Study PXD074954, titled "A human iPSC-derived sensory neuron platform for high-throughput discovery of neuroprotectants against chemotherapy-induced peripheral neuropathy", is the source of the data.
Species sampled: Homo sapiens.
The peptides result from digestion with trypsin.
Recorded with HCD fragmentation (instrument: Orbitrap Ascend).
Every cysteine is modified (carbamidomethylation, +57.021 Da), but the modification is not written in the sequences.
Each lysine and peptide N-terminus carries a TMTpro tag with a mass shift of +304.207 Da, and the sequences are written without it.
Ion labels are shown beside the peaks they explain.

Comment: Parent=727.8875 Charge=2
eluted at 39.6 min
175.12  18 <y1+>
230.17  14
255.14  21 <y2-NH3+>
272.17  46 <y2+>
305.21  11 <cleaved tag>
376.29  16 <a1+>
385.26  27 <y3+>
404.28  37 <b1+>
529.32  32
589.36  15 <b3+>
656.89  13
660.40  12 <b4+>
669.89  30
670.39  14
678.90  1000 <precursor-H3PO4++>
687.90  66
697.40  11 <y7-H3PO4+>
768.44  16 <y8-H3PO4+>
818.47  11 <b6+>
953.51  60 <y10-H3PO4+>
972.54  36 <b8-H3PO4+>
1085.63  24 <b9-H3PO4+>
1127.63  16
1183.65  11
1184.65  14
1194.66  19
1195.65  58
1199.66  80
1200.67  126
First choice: VGQAGTAT[Phospho]LPR, highly likely, 95%
Modified residues: phosphorylation on T8 | Chemical formula: C53[13C]7H105N16[15N]2O21P | Matched intensity: 73% | Cleavages seen: 7 of 10 | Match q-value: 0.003 | Protein match: Catenin delta-1 (CTNND1, O60716) | Location: 194-204 | Taxon: Homo sapiens | Observed mass: 1453.760 Da | Cleavage: one end was not made by the enzyme | Stretches of unproven order: G2-Q3, G5-T6, A7-T8